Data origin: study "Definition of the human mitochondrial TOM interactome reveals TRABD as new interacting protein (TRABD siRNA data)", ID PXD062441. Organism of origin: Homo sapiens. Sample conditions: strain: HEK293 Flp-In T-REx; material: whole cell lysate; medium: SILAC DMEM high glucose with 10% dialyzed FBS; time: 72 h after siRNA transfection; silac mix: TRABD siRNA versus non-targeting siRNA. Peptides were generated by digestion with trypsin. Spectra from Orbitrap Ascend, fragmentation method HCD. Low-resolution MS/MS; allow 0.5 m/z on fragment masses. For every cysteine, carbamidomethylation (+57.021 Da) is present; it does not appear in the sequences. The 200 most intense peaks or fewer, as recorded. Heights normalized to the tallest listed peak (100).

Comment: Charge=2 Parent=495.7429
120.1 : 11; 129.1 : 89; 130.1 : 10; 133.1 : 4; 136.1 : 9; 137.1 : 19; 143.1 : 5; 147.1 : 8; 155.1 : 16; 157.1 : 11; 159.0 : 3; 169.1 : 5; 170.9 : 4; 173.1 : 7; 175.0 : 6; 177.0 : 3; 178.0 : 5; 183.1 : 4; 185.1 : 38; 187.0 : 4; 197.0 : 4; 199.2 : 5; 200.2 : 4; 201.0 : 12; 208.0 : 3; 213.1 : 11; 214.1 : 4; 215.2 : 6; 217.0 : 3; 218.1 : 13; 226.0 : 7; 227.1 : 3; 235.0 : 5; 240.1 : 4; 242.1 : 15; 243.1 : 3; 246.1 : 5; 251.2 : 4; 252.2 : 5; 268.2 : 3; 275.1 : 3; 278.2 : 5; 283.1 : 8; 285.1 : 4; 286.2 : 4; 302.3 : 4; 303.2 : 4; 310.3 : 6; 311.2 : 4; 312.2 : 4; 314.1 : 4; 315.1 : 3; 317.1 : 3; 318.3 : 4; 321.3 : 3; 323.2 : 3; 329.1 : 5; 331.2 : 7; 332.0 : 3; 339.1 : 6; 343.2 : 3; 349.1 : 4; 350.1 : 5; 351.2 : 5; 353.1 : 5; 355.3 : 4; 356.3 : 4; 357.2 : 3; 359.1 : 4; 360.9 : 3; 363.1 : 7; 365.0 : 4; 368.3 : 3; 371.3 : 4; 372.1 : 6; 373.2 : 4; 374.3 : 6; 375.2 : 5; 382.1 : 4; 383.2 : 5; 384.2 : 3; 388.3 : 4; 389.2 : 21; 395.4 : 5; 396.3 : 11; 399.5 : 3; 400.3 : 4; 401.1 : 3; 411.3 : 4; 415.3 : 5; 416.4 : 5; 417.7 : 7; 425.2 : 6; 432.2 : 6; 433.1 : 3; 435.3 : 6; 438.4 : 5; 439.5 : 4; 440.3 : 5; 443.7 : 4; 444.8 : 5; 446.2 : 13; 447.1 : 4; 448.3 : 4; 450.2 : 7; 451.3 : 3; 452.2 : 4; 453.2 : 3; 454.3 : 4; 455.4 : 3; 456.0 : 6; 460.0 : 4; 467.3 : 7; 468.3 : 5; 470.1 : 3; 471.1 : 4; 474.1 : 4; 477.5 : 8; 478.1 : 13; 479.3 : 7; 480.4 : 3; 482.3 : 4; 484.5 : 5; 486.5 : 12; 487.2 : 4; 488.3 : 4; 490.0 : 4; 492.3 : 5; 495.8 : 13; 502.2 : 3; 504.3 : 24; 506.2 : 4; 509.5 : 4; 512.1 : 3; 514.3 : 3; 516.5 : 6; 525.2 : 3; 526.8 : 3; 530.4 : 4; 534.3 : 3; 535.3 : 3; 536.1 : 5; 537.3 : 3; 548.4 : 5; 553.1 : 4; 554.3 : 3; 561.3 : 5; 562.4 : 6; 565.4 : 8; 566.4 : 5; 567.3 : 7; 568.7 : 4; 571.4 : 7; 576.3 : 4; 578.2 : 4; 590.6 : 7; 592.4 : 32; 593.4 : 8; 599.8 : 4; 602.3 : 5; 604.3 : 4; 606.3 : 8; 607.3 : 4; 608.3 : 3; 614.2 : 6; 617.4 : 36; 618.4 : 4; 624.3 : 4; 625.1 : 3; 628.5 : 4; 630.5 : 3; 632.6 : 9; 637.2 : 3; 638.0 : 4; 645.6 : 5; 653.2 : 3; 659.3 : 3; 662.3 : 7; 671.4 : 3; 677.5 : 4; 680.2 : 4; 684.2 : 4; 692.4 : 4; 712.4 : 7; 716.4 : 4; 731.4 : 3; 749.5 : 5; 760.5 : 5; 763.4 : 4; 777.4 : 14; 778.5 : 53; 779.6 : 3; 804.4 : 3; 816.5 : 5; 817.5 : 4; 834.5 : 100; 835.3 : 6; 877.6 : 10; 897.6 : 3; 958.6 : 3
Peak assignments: 155.1 y1 +K(+8.01); 242.1 y2 +S; 504.3 y4 +DF; 617.4 y5 +L; 777.4 y6 +C; 834.5 y7 +G; 157.1 b2 +GV; 602.3 b6; 137.1 y1-H2O; 129.1 a2; 389.2 y3 or y6++; 120.1 imm F; 618.4 y5 isotope; 835.3 y7 isotope
Sequence: GVGCLDFSK(+8.01)
Assignment confidence: very high, 99%
Formula: C36[13C]6H67N9[15N]2O14S
Calculated monoisotopic mass: 989.4732 Da
Precursor error: -1.9 ppm
Share of listed intensity explained: 27%
Cleavages seen: 7 of 8
Protein: Echinoderm microtubule-associated protein-like 4 (EML4, Q9HC35)
Order not shown by the fragments: G1-V2